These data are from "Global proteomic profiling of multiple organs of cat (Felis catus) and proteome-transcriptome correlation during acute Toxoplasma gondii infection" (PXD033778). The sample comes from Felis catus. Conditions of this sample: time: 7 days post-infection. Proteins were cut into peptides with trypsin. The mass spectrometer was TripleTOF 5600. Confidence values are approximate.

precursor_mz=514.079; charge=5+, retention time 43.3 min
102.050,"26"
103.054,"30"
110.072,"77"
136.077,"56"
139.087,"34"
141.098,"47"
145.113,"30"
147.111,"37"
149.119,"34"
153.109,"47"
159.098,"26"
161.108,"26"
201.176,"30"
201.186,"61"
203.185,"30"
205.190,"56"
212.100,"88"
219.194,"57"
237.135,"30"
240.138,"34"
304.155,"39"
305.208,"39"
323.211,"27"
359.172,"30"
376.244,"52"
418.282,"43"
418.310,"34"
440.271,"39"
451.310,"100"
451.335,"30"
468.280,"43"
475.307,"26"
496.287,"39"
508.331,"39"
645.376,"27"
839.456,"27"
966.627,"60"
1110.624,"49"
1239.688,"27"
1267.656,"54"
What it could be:
1. [+304.2054]-YVRPGGGFEPNFTLFEK[+304.2054], fairly high, 90%
Elemental formula: C107[13C]14H180N28[15N]2O31
Theoretical neutral mass: 2565.3841 Da
Share of listed intensity explained: 17%
Bond coverage: 4 of 16
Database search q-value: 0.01
Neutral mass: 2565.359 Da
Ion assignments:
y1 451.310
b1 468.280
b7²⁺ 496.287
b9 1267.656
imm(Y) 136.077